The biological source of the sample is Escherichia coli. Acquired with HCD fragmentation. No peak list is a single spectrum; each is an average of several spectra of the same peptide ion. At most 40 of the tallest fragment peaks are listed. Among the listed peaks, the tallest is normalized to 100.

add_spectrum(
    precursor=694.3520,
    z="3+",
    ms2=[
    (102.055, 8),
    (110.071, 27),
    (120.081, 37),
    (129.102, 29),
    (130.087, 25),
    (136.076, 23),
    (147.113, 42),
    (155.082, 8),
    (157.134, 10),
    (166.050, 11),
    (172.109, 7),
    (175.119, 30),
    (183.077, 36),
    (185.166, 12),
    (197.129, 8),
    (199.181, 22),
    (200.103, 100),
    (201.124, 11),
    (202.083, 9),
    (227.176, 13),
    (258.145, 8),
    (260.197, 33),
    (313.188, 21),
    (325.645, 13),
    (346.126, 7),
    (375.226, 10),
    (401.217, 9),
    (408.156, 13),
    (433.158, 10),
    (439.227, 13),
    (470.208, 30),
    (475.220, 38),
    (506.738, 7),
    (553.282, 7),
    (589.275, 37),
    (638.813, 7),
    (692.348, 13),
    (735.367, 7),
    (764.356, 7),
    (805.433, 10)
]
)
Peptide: AQLLADLADLDVLSTEDLK with a potassium ion in place of a proton (+37.956 Da); the site is not settled [90%]
Source protein: Acetyl-coenzyme A carboxylase carboxyl transferase subunit alpha (accA, P0ABD5)
Labelled peaks:
imm(E)	102.055
y(1)-H2O	129.102
y(1)-NH3	130.087
y(1)	147.113
a(2)	172.109
b(2)-NH3	183.077
b(2)	200.103
y(2)	260.197
b(3)	313.188
int(TED)	346.126
y(3)	375.226
int(STED)	433.158
y(6)	692.348
y(7)	805.433